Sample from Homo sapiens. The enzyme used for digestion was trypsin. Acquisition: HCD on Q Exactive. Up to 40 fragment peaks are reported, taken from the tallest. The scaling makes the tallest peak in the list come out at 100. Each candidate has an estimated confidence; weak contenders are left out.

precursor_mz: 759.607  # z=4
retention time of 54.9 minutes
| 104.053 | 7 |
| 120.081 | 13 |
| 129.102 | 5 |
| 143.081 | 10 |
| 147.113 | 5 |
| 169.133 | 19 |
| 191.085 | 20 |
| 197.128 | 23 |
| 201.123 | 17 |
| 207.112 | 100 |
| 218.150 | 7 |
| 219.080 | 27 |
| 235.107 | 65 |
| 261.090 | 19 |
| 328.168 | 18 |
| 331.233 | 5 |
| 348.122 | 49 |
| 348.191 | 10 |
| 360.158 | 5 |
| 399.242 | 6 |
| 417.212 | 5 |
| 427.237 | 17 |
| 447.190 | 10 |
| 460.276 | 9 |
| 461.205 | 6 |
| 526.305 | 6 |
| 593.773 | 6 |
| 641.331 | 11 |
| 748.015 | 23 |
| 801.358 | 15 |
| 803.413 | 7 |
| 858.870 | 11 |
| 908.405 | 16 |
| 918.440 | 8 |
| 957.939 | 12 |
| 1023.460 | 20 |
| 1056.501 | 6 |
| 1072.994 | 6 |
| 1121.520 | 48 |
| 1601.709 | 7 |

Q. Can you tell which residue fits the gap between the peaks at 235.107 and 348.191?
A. The gap amounts to 113.084; the matching residue is leucine or isoleucine (L/I) at residue mass 113.084.

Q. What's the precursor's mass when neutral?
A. With 1.00728 as the proton mass, (m/z − 1.00728) × 4 = 3034.399 Da.

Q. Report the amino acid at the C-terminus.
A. Lysine, symbol K.

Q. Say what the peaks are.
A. 104.053 Imm-M, 120.081 Imm-F, 129.102 y1-H2O, 147.113 y1, 169.133 int. VP-CO, 191.085 int. SM-CO, 197.128 int. VP, 201.123 y2-NH3, 207.112 a2, 218.150 y2, 219.080 int. SM, 235.107 b2, 261.090 int. ME, 328.168 int. PVM, 331.233 y3, 348.122 int. SME, 348.191 b3, 360.158 int. MEV, 417.212 b4-H2O, 427.237 int. VPVM, 447.190 int. SMEV, 460.276 y4, 461.205 int. ISME, 526.305 int. PVMVV, 593.773 y10++, 641.331 int. PVMVVN(deam), 748.015 y20+++, 801.358 y14++, 803.413 y7, 858.870 y15++, 908.405 y16++, 918.440 y8, 957.939 y17++, 1023.460 y18++, 1072.994 y19++, 1601.709 y14

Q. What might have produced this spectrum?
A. SFISMEVPVMVVN(deam)GKDDMHDVEDELAK
Estimated confidence: 0.99

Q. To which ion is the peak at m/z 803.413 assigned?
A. The ion at m/z 803.413 is y7, corresponding to the last 7 residues (VEDELAK), charge 1+.

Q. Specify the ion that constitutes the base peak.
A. What appears at m/z 207.112 is a2, namely the first 2 residues (SF), charge 1+, minus CO.